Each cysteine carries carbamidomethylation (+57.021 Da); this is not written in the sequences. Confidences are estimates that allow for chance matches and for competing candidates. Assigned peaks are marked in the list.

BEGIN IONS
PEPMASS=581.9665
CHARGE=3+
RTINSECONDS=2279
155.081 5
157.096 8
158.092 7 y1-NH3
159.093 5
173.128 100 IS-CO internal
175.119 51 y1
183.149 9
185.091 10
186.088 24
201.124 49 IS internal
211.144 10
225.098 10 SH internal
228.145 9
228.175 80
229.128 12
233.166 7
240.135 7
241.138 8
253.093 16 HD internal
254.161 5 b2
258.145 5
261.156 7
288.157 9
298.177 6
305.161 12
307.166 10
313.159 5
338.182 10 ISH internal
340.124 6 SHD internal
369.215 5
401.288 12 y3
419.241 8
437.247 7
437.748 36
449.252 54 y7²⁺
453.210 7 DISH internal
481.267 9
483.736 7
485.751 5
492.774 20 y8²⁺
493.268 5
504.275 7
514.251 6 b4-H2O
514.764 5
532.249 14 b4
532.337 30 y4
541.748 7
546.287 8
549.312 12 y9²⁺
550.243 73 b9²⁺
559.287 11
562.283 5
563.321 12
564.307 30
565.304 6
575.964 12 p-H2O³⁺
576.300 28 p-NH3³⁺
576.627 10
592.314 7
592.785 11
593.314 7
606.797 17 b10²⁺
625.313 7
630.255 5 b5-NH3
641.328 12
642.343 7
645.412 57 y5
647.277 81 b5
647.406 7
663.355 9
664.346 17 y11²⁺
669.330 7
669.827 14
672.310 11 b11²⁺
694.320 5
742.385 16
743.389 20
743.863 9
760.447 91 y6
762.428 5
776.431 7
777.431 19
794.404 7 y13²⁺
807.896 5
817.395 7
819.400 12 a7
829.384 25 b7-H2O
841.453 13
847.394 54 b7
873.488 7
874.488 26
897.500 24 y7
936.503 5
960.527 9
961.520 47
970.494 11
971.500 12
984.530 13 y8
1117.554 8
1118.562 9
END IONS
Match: RPYDDISHDLMLLR
Certainty: near certain, 99%
Close rivals: nothing close
Mods: none; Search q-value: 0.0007; Protein match: Kallikrein-1E2 (KLK1E2, Q6H321); Organism: Equus caballus; Measured neutral mass: 1742.878 Da; Peptide ends: one end was not made by the enzyme; Residues whose order the peaks leave open: none

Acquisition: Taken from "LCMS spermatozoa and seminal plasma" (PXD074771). This sample is of Equus caballus origin. Sample details: material: seminal plasma. The protease used was trypsin. The mass spectrometer used was Q Exactive HF, with HCD as the fragmentation method.